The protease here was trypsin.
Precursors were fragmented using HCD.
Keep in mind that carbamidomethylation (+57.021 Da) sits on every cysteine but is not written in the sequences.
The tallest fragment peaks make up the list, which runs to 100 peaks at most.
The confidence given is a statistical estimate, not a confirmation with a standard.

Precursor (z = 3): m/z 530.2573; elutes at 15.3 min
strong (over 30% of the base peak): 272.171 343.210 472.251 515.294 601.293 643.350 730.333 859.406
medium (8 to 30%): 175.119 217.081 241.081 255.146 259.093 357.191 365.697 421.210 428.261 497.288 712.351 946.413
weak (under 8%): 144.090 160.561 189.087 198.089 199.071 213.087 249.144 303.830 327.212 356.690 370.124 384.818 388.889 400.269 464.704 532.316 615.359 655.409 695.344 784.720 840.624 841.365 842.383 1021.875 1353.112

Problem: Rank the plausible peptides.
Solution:
1) [Acetyl]-RKTSQSEEEEAPR 0.99

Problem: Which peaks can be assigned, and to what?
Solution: y1 = 175.119; y2 = 272.171; y3 = 343.210; y4 = 472.251; y5 = 601.293; y6 = 730.333; y8 = 946.413; b2 = 327.212; b3 = 428.261; b4 = 515.294; b5 = 643.350; b6++ = 365.697; y2-NH3 = 255.146; y7-H2O = 841.365; y8-H2O++ = 464.704; b4-H2O = 497.288; b4-H2O++ = 249.144; b6-H2O++ = 356.690; b7-H2O++ = 421.210; a3 = 400.269; a5 = 615.359; internal-TS = 189.087; internal-SE-H2O = 199.071; internal-SE = 217.081; internal-EE-H2O = 241.081; internal-EE = 259.093

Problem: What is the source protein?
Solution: [F-actin]-monooxygenase MICAL3 (MICAL3, Q7RTP6), residues 682 to 694.

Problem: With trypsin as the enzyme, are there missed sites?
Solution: The number of missed sites is 2: after R1 and K2.